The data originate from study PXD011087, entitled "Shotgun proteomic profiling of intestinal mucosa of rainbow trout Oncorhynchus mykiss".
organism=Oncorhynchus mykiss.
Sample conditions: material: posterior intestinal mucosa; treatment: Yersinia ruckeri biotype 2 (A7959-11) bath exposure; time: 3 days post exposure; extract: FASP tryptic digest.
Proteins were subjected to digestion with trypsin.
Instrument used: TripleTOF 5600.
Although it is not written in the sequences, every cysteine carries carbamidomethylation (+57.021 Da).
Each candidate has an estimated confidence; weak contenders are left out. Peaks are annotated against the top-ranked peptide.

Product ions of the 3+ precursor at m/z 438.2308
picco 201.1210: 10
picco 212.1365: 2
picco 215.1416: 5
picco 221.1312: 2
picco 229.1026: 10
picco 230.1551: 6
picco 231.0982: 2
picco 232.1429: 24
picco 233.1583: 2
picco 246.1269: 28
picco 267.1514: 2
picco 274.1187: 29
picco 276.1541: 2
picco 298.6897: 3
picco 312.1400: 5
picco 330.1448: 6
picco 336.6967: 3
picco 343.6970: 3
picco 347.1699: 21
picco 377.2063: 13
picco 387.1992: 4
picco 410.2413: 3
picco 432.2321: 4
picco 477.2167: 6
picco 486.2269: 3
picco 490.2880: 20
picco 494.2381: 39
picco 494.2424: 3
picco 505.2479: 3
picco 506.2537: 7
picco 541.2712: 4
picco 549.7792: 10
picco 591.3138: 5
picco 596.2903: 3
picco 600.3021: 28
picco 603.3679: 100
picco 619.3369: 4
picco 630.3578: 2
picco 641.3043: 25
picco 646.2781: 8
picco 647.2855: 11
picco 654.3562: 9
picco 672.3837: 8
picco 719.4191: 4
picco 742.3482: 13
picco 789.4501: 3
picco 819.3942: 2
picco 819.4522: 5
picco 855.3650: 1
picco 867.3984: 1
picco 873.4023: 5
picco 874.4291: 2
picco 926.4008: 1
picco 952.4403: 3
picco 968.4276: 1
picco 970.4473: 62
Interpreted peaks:
y8: 970.4473
y4: 494.2381
y10++: 600.3021
y5: 641.3043
y2: 232.1429
y3: 347.1699
y6: 742.3482
internal PM: 229.1026
y9++: 549.7792
b6-H2O: 654.3562
b6: 672.3837
y3-NH3: 330.1448
y4-NH3: 477.2167
b7: 819.4522
b2: 215.1416
y7: 873.4023
precursor-H2O+++: 432.2321
b9++: 541.2712
y8-H2O: 952.4403
b6++: 336.6967
b4-NH3++: 212.1365
ID: ITKPMTFFDGR - confident
Elemental formula: C60H93N15O16S
Error: +4.6 ppm
Intensity explained: 49%
Bond coverage: 9 of 10
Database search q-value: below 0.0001
Measured neutral mass: 1311.671 Da